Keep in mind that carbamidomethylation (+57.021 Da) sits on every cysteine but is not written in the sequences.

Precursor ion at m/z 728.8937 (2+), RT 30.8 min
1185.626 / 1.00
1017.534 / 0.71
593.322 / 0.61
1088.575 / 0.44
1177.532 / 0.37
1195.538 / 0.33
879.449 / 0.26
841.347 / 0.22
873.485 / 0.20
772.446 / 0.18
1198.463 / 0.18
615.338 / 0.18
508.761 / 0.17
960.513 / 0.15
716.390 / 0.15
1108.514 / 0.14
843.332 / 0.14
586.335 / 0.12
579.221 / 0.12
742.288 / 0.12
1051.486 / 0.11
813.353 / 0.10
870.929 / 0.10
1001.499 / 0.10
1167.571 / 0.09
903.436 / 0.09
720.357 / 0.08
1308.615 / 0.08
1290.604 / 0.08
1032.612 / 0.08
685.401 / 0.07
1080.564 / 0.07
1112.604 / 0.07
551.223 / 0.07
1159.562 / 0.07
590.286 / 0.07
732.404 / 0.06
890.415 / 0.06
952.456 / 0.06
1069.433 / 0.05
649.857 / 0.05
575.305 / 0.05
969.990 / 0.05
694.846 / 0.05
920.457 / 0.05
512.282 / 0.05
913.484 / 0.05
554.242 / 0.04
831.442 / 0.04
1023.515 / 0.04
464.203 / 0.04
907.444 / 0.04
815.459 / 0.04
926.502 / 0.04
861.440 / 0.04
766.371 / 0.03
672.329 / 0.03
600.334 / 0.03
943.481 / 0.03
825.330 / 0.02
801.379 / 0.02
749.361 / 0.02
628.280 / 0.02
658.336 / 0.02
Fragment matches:
mz,ion
1185.626,y(12)
1017.534,y(10)
593.322,y(12)^2
1088.575,y(11)
873.485,y(8)
772.446,y(7)
960.513,y(9)
586.335,y(5)
685.401,y(6)
649.857,y(13)^2
943.481,y(9)-NH3
Best match: SALPAGSTSVSNPLR 0.99
Molecular formula: C61H105N19O22
Bonds covered: 9 of 14
Order not fixed by the main ion series: S1-A2, S11-R15

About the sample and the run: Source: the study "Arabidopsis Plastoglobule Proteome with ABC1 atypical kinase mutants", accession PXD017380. The sample originates from Arabidopsis thaliana. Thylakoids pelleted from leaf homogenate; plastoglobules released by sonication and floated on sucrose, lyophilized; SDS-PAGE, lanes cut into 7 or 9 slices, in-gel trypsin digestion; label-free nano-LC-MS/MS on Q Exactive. The sample: strain: Col-0; time: 2.5 weeks growth; medium: soil, 16 hour photoperiod. Enzymatic digestion was performed using trypsin. Acquisition was done on Q Exactive.